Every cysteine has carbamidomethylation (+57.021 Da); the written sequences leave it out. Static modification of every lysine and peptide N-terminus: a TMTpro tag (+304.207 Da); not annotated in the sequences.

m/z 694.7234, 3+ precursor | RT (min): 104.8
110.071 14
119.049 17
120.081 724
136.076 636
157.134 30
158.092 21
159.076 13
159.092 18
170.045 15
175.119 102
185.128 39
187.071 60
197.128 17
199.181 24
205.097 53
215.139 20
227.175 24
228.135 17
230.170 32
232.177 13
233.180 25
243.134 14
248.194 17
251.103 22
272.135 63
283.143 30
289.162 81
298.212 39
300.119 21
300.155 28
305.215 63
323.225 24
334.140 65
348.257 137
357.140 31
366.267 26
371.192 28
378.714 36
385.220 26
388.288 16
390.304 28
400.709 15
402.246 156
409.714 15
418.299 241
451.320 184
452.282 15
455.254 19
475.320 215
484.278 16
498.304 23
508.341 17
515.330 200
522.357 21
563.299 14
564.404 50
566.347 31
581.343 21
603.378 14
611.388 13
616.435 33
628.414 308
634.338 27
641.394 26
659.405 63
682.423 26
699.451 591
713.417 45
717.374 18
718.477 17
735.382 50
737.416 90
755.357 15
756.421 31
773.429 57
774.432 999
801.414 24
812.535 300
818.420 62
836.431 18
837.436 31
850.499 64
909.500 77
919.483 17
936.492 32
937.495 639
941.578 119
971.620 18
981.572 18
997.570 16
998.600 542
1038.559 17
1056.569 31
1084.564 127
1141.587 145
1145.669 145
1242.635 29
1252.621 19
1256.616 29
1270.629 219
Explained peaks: y1 +R 175.119, y2 +N 289.162, y3 +L 402.246, y4 +L 515.330, y5 +L 628.414, y6 +A 699.451, y7 +I 812.535, y8 +E 941.578, y9 +G 998.600, y10 +F 1145.669, b1 +L 418.299, b2 +G 475.320, b4 +PS 659.405, b5 +D 774.432, b6 +Y 937.495, b7 +F 1084.564, b8 +G 1141.587, b9 +E 1270.629, y1-NH3 158.092, y2-NH3 272.135, y3-NH3 385.220, y4-NH3 498.304, y5-NH3 611.388, y6-NH3 682.423, y9-NH3 981.572, b4-H2O 641.394, b5-H2O 756.421, b6-H2O 919.483, b9-H2O 1252.621, a1 390.304, a6 909.500, a7 1056.569, a9 1242.635, internal-IA-CO 157.134, internal-GE-CO 159.076, internal-IA 185.128, internal-GE 187.071, internal-LL-CO 199.181, internal-FG 205.097, internal-EI-CO 215.139, internal-LL 227.175, internal-LN 228.135, internal-EI 243.134, internal-IAL 298.212, internal-PSD 300.119, internal-GEI 300.155, internal-FGE 334.140, internal-GPSD 357.140, internal-GEIA 371.192, Imm-F 120.081, Imm-Y 136.076, whole tag 305.215
Sequence: LGPSDYFGEIALLLNR
Conf.: 99%
Modifications: only the fixed ones | Elemental formula: C90[13C]7H153N21[15N]2O27 | Calculated monoisotopic mass: 2081.1482 Da | Error: +0.1 ppm | Matched intensity: 83% | Backbone bonds with an ion: 14 of 15 | Observed mass: 2081.148 Da | Order not fixed by the main ion series: P3-S4

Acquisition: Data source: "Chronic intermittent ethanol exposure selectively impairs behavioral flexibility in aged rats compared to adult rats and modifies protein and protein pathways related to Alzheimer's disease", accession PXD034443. Taxonomy: Rattus norvegicus. Sample details: material: hippocampus; time: aged (70 weeks old at start); tmt mix: ethanol gavage and water gavage rats; fraction: 13. The protein sample was treated with trypsin for digestion. Instrument: Q Exactive HF.